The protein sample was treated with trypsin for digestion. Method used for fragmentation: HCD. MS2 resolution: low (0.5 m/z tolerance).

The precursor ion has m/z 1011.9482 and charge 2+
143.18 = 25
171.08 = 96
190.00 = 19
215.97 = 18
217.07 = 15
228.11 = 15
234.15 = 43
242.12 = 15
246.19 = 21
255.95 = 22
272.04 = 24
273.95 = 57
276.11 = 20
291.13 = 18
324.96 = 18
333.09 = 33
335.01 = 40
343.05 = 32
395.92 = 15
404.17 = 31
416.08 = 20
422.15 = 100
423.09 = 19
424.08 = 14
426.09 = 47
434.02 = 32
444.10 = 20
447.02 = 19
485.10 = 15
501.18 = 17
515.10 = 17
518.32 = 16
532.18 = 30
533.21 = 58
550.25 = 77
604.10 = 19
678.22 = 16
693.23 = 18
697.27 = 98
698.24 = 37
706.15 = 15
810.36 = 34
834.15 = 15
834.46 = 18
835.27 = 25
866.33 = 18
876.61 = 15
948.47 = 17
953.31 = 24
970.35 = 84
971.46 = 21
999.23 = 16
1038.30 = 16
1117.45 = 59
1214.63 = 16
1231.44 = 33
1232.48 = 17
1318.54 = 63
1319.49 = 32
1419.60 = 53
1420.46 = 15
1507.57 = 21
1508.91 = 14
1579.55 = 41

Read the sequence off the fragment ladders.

The precursor sits at m/z 1011.9482 with charge 2+, so the neutral mass is 2021.882 Da.

In the y series, reading runs from the C-terminus and begins at water plus a proton (19.018):
y2 234.15: +215.13 = perhaps K/Q + S, or N + T (order unknown)
y3 335.01: +100.86 = T
y4 422.15: +87.14 = S
y5 550.25: +128.10 = K/Q
y6 697.27: +147.02 = F
y7 810.36: +113.09 = L/I
y8 970.35: +159.99 = C(+57.02)
y9 1117.45: +147.10 = F
y10 1231.44: +113.99 = N
y11 1318.54: +87.10 = S
y12 1419.60: +101.06 = T
y13 1579.55: +159.95 = C(+57.02)
Step from the final y ion to the whole peptide (MH+): 443.34 = an unread stretch

b ladder, read from the N-terminal end, beginning with a proton (1.007):
b2 171.08: +170.07 = perhaps A + V, or G + L/I (order unknown)
b3 272.04: +100.96 = T
b4 444.10: +172.06 = D(+57.02)
b5 604.10: +160.00 = C(+57.02)

Sequence with mass gaps: (170.07 Da)TD(cam)C(cam)TSNFC(cam)LF(K/Q)ST(215.13 Da). Read L as L or I.

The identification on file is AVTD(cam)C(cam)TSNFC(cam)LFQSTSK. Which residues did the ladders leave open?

170.07: AV, 170.106 by calculation
215.13: SK, 215.127 by calculation
Its calculated mass is 2021.882 Da, and the precursor gives 2021.882.

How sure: fairly confident, 85%
Matched peaks: 422.15 -> y_4, 697.27 -> y_6, 171.08 -> b_2, 970.35 -> y_8, 550.25 -> y_5, 1318.54 -> y_11, 1117.45 -> y_9, 533.21 -> y_5-NH3, 1419.60 -> y_12, 426.09 -> b_4-H2O, 234.15 -> y_2, 1579.55 -> y_13, 335.01 -> y_3, 698.24 -> y_6 13C, 810.36 -> y_7, 1231.44 -> y_10, 1319.49 -> y_11 13C, 404.17 -> y_4-H2O, 532.18 -> y_5-H2O, 143.18 -> a_2, 953.31 -> y_8-NH3, 272.04 -> b_3, 971.46 -> y_8 13C, 444.10 -> b_4, 416.08 -> a_4, 423.09 -> y_4 13C, 604.10 -> b_5, 215.97 -> y_2-H2O, 1232.48 -> y_10 13C, 876.61 -> y_14^2, 1420.46 -> y_12 13C